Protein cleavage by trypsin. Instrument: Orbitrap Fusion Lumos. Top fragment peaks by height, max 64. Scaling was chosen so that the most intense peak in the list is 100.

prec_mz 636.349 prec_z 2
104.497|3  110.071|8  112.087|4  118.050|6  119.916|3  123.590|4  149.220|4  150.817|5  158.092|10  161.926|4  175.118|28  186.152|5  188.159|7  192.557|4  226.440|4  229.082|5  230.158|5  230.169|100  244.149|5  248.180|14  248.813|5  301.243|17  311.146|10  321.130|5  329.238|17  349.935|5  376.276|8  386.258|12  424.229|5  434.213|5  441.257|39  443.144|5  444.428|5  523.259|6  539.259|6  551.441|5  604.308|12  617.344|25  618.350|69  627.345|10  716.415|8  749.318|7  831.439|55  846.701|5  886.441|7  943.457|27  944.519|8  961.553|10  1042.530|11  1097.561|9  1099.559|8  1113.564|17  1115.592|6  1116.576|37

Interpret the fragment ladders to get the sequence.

The precursor at m/z 636.349 with charge 2+ has a neutral mass of 1270.683 Da.

Starting from water plus a proton (19.018), the y series reads from the C-terminus:
y1 175.118: +156.100 = R
y 441.257: +266.139 = residues not identified by this step
y 886.441: +445.184 = residues not identified by this step
y 943.457: +57.016 = G
Spacing between the final y ion and MH+: 328.23 = V with the terminal +229.16

b ladder as read from the N-terminus, with a proton (1.007) as the base:
b1 329.238: +328.231 = V with the terminal +229.16
b2 386.258: +57.020 = G
b 617.344: +231.086 = a gap that could be C + Q
b 716.415: +99.071 = V
b 831.439: +115.024 = D
b 944.519: +113.080 = L/I
MH+ - H2O - last b ion: 309.16 = residues not identified by this step

Across the two ladders, b 944.519 to the complement of y 175.118: 153.06 = H(+15.99)

What the steps support is [+229.1629]-VG[231.086 Da]VDLH[+15.9949]R; they leave the rest open. Leu and Ile weigh the same, so both are written L.

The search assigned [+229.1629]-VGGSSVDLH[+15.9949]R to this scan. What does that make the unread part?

GSS accounts for the 231.086 gap (calc. 231.086).
Calculated mass 1270.683 Da; observed 1270.683 Da.

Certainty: probable
Fragment assignments: 175.118 [y1]; 441.257 [y3]; 886.441 [y8]; 943.457 [y9]; 329.238 [b1]; 386.258 [b2]; 617.344 [b5]; 716.415 [b6]; 831.439 [b7]; 944.519 [b8]; 158.092 [y1-NH3]; 311.146 [y2-NH3]; 424.229 [y3-NH3]; 539.259 [y4-NH3]; 301.243 [a1]; 627.345 [p-H2O^2]; 110.071 [immonium H]; 112.087 [immonium R-NH3]; 230.169 [tag ion]